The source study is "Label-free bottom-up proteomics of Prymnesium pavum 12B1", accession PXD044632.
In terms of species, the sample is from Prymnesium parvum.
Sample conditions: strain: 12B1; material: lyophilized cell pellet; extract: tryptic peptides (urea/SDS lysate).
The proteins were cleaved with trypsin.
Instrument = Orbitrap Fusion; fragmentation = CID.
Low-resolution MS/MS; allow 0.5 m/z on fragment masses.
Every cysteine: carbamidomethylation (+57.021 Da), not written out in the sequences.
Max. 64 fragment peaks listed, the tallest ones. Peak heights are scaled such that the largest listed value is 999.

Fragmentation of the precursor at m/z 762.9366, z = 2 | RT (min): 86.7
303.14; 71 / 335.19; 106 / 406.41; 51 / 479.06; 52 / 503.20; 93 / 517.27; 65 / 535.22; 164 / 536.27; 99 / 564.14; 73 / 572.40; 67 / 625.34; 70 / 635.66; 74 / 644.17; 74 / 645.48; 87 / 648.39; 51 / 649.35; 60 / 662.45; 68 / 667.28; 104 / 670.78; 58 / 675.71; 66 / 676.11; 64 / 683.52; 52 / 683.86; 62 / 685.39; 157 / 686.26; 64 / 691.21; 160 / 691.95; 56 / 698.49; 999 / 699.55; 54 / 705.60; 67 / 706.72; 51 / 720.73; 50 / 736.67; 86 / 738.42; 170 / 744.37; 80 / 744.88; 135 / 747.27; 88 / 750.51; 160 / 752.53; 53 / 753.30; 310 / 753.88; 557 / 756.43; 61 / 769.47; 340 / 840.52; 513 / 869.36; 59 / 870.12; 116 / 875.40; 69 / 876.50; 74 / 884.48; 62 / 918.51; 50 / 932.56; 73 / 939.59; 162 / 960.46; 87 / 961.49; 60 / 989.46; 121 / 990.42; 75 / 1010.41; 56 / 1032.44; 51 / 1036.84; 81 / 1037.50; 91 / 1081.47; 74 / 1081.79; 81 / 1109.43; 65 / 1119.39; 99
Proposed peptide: LATSAAAVAPIAAELR 0.99
PTMs: none; Share of listed intensity explained: 30%; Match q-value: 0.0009; Protein: ABC transporter domain-containing protein (AB1Y20_007851, A0AB34IT28); Protein positions: 259-274
Fragment matches:
303.14; 71 (?) / 335.19; 106 (?) / 406.41; 51 (?) / 479.06; 52 (?) / 503.20; 93 (?) / 517.27; 65 (?) / 535.22; 164 (?) / 536.27; 99 (?) / 564.14; 73 (?) / 572.40; 67 (?) / 625.34; 70 (?) / 635.66; 74 (?) / 644.17; 74 (?) / 645.48; 87 (?) / 648.39; 51 (?) / 649.35; 60 (?) / 662.45; 68 (?) / 667.28; 104 (?) / 670.78; 58 (?) / 675.71; 66 (?) / 676.11; 64 (?) / 683.52; 52 (?) / 683.86; 62 (?) / 685.39; 157 (b8) / 686.26; 64 (b8 isotope) / 691.21; 160 (?) / 691.95; 56 (?) / 698.49; 999 (?) / 699.55; 54 (?) / 705.60; 67 (?) / 706.72; 51 (?) / 720.73; 50 (?) / 736.67; 86 (?) / 738.42; 170 (b9-H2O) / 744.37; 80 (?) / 744.88; 135 (?) / 747.27; 88 (?) / 750.51; 160 (?) / 752.53; 53 (y7-NH3) / 753.30; 310 (?) / 753.88; 557 (precursor-H2O++) / 756.43; 61 (b9) / 769.47; 340 (y7) / 840.52; 513 (y8) / 869.36; 59 (?) / 870.12; 116 (?) / 875.40; 69 (?) / 876.50; 74 (?) / 884.48; 62 (?) / 918.51; 50 (?) / 932.56; 73 (?) / 939.59; 162 (y9) / 960.46; 87 (?) / 961.49; 60 (?) / 989.46; 121 (?) / 990.42; 75 (?) / 1010.41; 56 (?) / 1032.44; 51 (?) / 1036.84; 81 (?) / 1037.50; 91 (b12) / 1081.47; 74 (?) / 1081.79; 81 (y11) / 1109.43; 65 (?) / 1119.39; 99 (?)